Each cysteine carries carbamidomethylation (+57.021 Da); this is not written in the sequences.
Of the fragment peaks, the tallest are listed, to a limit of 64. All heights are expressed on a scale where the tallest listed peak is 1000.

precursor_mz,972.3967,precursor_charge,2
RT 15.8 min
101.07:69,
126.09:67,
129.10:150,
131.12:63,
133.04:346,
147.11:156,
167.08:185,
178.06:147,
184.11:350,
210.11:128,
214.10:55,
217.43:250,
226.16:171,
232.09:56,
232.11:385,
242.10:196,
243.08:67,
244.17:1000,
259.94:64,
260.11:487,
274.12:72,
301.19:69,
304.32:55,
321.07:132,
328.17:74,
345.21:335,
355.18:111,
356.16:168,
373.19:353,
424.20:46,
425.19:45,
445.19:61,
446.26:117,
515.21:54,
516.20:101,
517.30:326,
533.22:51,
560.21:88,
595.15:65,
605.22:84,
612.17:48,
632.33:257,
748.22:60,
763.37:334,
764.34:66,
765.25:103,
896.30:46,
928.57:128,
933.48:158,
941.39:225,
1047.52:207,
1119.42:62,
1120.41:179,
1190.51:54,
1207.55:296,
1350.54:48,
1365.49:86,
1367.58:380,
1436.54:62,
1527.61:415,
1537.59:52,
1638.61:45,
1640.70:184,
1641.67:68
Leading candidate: QMICCCNK(+86.00)MDATTPK, 99%
Chemical formula: C75H126N22O28S5; Calculated monoisotopic mass: 1942.7715 Da; Precursor error: +3.8 ppm; Matched intensity: 53%; Cleavages seen: 10 of 14; Neutral mass: 1942.779 Da; Order taken from the database: Q1-M2, C5-K8
Fragment annotation: y1 = 147.11, y2 = 244.17, y3 = 345.21, y4 = 446.26, y5 = 517.30, y6 = 632.33, y7 = 763.37, b2 = 260.11, b3 = 373.19, b4 = 533.22, y1-H2O = 129.10, y2-H2O = 226.16, b2-H2O = 242.10, b2-NH3 = 243.08, b3-H2O = 355.18, b3-NH3 = 356.16, b4-H2O = 515.21, b4-NH3 = 516.20, a1 = 101.07, a2 = 232.11, int(IC) = 274.12, int(CC) = 321.07, int(CCCN) = 595.15, imm(C(cam)) = 133.04

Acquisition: Species sampled: Zea mays. Recorded for this sample: strain: Qingnong-11; material: young leaves; time: four-leaf stage; setting: greenhouse, 25 °C; extract: anti-malonyllysine antibody enrichment of tryptic peptides. Digestion enzyme: trypsin. Spectra from Q Exactive Plus, fragmentation method HCD.